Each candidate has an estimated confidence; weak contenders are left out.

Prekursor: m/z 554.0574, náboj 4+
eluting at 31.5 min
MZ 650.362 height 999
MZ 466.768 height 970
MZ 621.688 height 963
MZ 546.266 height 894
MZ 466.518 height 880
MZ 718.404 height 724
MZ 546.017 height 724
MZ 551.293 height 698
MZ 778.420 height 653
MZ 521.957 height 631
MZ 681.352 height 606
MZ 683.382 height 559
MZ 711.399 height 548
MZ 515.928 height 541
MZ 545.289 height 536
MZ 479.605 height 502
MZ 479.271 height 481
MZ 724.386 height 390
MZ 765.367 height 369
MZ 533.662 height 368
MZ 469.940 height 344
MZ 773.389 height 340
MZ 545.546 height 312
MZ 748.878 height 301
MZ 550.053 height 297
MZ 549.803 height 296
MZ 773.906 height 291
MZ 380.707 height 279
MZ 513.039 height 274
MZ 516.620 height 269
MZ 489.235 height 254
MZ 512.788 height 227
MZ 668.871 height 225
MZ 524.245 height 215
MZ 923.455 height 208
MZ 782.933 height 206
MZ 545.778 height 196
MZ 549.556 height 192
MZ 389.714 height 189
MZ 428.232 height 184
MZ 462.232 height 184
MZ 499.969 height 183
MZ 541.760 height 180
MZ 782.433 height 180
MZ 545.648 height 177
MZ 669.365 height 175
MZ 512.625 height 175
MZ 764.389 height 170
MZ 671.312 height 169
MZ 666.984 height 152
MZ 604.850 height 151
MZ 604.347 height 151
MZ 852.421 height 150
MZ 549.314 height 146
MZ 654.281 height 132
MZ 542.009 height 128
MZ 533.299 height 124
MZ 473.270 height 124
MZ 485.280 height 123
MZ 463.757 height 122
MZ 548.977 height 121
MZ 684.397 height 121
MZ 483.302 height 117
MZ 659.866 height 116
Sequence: GVRAVPIRKDDEVQVTRGAF
Estimated confidence: probable, 90%
Other contenders: none
PTMs: none; Explained intensity: 38%; Backbone bonds with an ion: 8 of 19; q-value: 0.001; Protein match: Uncharacterized protein (CHLRE_01g040000v5, A8HMG7); Measured neutral mass: 2212.200 Da; Order not shown by the fragments: G1-V5, I7-D11, T16-A19
Labelled peaks:
y6: 650.362
b13++: 718.404
y5: 551.293
y7: 778.420
b14+++: 521.957
b19+++: 683.382
y14+++: 545.289
b13+++ M+1: 479.605
b13+++: 479.271
p-NH3++++ M+1: 550.053
p-NH3++++: 549.803
y7-H2O++: 380.707
b12++: 668.871
b14++ M+1: 782.933
p-H2O++++: 549.556
y7++: 389.714
b14++: 782.433
b11++ M+1: 604.850
b11++: 604.347
int QVTR: 485.280
b5: 483.302
b12-H2O++: 659.866

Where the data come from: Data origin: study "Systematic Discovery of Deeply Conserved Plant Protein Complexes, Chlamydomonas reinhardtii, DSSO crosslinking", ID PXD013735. Sampled organism(s): Chlamydomonas reinhardtii. Conditions of this sample: run type: fraction series; strain: UTEX 90; material: whole-cell native extract; treatment: DSSO crosslinking (0.5 mM, 1 hour); extract: size exclusion chromatography fraction of native extract; fraction: SEC fraction 6. For digestion, chymotrypsin was used. The measurements used Orbitrap Fusion Lumos as the mass spectrometer and CID for fragmentation.